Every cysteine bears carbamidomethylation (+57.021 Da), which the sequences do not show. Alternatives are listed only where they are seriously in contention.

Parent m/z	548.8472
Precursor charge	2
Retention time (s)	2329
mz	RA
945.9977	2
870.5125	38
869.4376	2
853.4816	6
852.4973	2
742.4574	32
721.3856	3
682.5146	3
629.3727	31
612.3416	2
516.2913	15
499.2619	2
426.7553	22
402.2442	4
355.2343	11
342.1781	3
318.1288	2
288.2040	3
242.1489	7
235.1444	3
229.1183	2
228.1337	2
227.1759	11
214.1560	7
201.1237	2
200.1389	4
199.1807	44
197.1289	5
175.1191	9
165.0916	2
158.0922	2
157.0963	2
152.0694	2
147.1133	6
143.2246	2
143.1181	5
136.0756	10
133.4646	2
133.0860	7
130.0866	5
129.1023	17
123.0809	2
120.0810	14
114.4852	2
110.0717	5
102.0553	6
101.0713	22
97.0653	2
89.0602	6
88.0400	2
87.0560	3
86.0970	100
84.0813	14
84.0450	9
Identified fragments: 175.1191 = y1 +R; 288.2040 = y2 +L; 402.2442 = y3 +N; 516.2913 = y4 +N; 629.3727 = y5 +I; 742.4574 = y6 +I; 870.5125 = y7 +Q; 227.1759 = b2 +LI; 355.2343 = b3 +Q; 158.0922 = y1-NH3; 499.2619 = y4-NH3; 612.3416 = y5-NH3; 853.4816 = y7-NH3; 199.1807 = a2; 200.1389 = internal-IN-CO; 214.1560 = internal-IQ-CO; 228.1337 = internal-IN; 242.1489 = internal-IQ; 342.1781 = internal-INN; 84.0450 = immonium Q-NH3; 86.0970 = immonium L/I; 87.0560 = immonium N; 101.0713 = immonium Q
ID: LIQIINNLR
Confidence in the match: 99%
Modified residues: none
Formula: C49H89N15O13
Calculated monoisotopic mass: 1095.6764 Da
Error: +3.1 ppm
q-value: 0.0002
Taxon: Anaerostipes caccae
Neutral mass: 1095.680 Da

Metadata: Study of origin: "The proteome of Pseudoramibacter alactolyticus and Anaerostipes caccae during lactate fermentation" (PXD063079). Species in the dataset: Anaerostipes caccae and Pseudoramibacter alactolyticus. Conditions of this sample: material: cells; time: mid-exponential phase. enzyme=trypsin. Tandem mass spectra were obtained on Q Exactive by means of HCD fragmentation.